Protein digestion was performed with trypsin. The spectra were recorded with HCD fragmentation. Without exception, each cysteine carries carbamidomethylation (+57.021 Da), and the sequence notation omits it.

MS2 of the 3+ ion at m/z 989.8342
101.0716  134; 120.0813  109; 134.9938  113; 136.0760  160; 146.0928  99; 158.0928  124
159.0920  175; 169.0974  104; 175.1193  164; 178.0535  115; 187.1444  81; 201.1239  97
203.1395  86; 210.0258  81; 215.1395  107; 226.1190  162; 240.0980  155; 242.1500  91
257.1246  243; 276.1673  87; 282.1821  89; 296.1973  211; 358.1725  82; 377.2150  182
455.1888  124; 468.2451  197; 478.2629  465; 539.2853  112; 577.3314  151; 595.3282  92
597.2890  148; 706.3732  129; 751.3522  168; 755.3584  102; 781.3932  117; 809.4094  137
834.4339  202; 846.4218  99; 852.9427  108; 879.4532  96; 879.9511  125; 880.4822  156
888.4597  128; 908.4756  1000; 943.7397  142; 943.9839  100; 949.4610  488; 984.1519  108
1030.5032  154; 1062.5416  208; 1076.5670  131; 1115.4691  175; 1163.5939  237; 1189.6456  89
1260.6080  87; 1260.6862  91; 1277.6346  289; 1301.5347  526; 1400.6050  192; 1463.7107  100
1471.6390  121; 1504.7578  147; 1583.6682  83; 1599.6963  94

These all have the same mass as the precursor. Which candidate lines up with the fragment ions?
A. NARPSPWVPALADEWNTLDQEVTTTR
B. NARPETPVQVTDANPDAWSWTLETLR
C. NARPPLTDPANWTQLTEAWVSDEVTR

Candidate A, NARPSPWVPALADEWNTLDQEVTTTR. The b and y ions that match come to 20 for A, 1 for B and 3 for C.

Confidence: fairly high
Ion assignments:
  101.0716 imm Q
  158.0928 a2
  159.0920 imm W
  169.0974 int(PA)
  175.1193 y1
  187.1444 int(TL-CO)
  201.1239 int(VT)
  215.1395 int(TL)
  276.1673 y2
  282.1821 int(PAL)
  377.2150 y3
  468.2451 int(PALAD)
  478.2629 y4
  577.3314 y5
  595.3282 b11(2+)
  597.2890 int(PALADE)
  706.3732 y6
  809.4094 b7
  834.4339 y7
  880.4822 a8
  908.4756 b8
  949.4610 y8
  984.1519 precursor-NH3(3+)
  1030.5032 y18(2+)
  1062.5416 y9
  1076.5670 b10
  1163.5939 y10
  1189.6456 b11
  1260.6080 y11-NH3
  1260.6862 b12
  1277.6346 y11
  1463.7107 y12
  1504.7578 b14